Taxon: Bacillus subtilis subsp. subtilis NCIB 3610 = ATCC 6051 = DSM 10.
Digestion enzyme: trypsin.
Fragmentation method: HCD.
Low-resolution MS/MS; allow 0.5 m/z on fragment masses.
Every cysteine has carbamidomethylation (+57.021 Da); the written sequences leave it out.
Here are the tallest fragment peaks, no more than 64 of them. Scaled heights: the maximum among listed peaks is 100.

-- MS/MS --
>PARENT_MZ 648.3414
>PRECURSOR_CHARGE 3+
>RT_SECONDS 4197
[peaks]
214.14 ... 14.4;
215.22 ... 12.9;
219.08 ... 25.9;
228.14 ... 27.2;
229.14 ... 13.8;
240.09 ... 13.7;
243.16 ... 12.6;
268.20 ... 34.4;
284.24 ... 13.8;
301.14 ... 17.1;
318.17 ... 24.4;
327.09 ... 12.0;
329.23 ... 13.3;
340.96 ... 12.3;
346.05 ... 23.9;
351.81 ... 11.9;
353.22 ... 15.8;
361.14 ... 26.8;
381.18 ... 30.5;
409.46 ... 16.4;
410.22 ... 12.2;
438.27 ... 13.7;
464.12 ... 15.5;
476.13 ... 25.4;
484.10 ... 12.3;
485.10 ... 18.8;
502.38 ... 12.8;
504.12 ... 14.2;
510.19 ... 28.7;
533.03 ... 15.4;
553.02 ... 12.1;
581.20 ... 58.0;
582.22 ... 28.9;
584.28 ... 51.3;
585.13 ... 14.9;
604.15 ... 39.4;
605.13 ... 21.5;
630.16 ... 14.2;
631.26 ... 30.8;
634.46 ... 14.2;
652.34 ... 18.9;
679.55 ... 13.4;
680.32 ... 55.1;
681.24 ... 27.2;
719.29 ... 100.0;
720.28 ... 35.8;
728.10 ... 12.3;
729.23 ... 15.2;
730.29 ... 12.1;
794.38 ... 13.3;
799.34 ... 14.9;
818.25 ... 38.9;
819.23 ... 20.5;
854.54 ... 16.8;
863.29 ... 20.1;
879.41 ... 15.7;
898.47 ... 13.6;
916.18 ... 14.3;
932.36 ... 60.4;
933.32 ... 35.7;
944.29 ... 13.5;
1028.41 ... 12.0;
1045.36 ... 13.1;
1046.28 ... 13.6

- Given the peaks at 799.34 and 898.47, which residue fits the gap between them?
  That is a gap of 99.13, so it matches valine (V) (residue mass 99.07).

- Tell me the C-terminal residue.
  Tryptophan [W].

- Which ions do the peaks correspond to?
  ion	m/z
b2	219.08
y2	361.14
y3	476.13
b6-18	581.20
b6-18 M+1	582.22
y4	604.15
y5	719.29
y5 M+1	720.28
y12^2	729.23
b8	799.34
y6	818.25
y6 M+1	819.23
b9	898.47
y7	932.36
y7 M+1	933.32
y8-17	1028.41
y8	1045.36

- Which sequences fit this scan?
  {"AFPGLLEAVLNVDQDRW": "99%"}

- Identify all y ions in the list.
  y2, y3, y4, y5, y6, y7, y8 and y12.

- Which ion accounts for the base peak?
  The signal at m/z 719.29 is annotated y5: the last 5 residues (DQDRW), charge 1+.